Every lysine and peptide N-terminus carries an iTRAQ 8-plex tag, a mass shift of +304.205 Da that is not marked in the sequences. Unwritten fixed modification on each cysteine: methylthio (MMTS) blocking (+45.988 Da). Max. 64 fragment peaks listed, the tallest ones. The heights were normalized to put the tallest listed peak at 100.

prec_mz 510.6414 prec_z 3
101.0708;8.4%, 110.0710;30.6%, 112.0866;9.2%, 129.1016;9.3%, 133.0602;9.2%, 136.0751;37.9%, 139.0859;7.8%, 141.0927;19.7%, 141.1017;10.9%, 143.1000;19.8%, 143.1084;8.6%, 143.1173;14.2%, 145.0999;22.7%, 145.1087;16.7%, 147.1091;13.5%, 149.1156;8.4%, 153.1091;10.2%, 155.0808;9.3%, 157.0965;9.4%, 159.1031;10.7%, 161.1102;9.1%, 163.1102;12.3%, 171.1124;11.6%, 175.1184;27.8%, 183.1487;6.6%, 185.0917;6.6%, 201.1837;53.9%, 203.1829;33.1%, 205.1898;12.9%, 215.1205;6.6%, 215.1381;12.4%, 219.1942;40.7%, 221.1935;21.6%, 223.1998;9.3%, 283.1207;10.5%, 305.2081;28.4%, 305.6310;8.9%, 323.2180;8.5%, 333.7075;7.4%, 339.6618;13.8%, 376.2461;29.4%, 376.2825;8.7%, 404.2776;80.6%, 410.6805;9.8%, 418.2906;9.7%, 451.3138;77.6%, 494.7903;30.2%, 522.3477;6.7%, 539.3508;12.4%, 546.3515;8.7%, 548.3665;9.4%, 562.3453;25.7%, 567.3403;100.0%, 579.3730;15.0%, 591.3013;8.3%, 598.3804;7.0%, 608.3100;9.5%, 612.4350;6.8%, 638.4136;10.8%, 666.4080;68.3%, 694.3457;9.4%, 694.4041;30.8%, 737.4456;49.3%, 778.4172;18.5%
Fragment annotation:
mz,ion
451.3138,y1
579.3730,y2
694.4041,y3
404.2776,b1
567.3403,b2
666.4080,b3
737.4456,b4
562.3453,y2-17
376.2825,a1
539.3508,a2
638.4136,a3
143.1173,int(VA-28)
171.1124,int(VA)
101.0708,Imm-Q
136.0751,Imm-Y
305.2081,tag ion
Candidate: VYVAVDQK (0.99)
Modified residues: only the fixed ones | Chemical formula: C56[13C]14H116N16[15N]2O19 | Explained intensity: 46%

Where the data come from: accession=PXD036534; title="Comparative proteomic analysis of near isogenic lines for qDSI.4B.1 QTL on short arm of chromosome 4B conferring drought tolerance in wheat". The sample analysed here came from Triticum aestivum. Conditions of this sample: strain: near-isogenic line pair qDSI.4B.1-8; material: flag leaf; time: 7 days after anthesis; fraction: 8. The proteins had been digested by trypsin. Mass spectrometer used: Q Exactive HF.